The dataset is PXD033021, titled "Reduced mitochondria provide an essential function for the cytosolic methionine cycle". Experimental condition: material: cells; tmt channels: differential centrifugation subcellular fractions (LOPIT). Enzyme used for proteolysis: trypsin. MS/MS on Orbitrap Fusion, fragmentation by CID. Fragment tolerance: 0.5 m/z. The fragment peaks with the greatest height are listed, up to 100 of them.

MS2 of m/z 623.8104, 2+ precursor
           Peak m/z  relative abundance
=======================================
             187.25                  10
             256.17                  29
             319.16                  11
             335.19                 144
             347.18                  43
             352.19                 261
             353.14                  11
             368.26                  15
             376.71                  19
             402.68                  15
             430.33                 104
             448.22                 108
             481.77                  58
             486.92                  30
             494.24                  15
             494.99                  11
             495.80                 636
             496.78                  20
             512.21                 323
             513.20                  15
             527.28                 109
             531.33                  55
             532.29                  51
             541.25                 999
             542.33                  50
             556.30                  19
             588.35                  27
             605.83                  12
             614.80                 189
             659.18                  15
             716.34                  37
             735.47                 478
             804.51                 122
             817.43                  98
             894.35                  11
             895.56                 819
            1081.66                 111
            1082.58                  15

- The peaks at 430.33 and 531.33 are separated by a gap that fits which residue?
  Observed 101.00, residue mass 101.05, matched to threonine (T).

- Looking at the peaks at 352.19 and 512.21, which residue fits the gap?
  Taking the difference yields 160.02, in agreement with cysteine (C) with carbamidomethylation, residue mass 160.03.

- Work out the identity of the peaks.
  352.19 y(2), 512.21 y(3), 716.34 y(5), 817.43 y(6), 430.33 b(2), 531.33 b(3), 588.35 b(4), 735.47 b(5), 895.56 b(6), 1081.66 b(7), 335.19 y(2)-NH3, 494.24 y(3)-H2O, 614.80 parent-H2O++, 353.14 y(2) 13C, 513.20 y(3) 13C, 1082.58 b(7) 13C

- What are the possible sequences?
  1. [TMT6plex]-SLTGFC[Carbamidomethyl]WF	0.99

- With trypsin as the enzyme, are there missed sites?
  Missed cleavages: none.

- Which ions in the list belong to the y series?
  y2, y3, y5 and y6.